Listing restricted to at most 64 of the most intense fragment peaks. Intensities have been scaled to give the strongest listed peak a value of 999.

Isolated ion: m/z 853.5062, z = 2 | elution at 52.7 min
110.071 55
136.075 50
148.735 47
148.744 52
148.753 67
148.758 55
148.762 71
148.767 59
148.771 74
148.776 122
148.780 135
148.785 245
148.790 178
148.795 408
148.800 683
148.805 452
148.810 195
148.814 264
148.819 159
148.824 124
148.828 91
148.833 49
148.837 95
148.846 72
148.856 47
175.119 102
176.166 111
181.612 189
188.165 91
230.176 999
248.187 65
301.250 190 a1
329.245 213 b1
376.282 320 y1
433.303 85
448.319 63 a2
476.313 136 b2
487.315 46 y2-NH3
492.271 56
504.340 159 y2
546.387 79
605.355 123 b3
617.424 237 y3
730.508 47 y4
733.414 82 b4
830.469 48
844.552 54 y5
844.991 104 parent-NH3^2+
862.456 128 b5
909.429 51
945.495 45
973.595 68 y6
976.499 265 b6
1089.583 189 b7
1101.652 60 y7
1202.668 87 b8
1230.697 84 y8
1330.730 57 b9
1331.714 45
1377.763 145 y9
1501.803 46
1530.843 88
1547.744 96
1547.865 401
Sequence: (tmt)-VFEQENLLQK(tmt) - 99%
Modifications: a TMT 6/10/11-plex tag on the N-terminus and a TMT 6/10/11-plex tag on K10 | Molecular formula: C72[13C]8H130N16[15N]2O22 | Calculated mass: 1704.9816 Da | Matched intensity: 31% | Bonds covered: 9 of 9 | Residues whose order the peaks leave open: none

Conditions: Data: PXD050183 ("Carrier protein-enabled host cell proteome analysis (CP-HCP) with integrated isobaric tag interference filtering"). Species of origin: Escherichia coli. The protease used was trypsin. Setup: Orbitrap Fusion, HCD.